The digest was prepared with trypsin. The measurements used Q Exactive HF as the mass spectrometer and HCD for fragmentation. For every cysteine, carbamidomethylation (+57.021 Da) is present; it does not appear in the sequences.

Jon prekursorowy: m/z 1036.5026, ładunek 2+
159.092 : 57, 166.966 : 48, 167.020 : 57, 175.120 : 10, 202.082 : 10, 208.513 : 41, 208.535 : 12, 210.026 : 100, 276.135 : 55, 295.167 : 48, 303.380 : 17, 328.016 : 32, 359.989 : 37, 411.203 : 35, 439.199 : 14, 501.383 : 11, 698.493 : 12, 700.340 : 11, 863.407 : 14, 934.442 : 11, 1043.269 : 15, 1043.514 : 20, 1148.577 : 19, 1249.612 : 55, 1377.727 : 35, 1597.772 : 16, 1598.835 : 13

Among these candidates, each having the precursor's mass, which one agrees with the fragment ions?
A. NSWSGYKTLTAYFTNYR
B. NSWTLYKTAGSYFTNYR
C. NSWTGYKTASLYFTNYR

A, which is NSWSGYKTLTAYFTNYR. The b and y ion matches total 9 for A, 4 for B and 4 for C.

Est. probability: 99%
Peak identities: 159.092 (imm(W)), 175.120 (y1), 202.082 (b2), 700.340 (y5), 863.407 (y6), 934.442 (y7), 1148.577 (y9), 1249.612 (y10), 1377.727 (y11), 1597.772 (y13)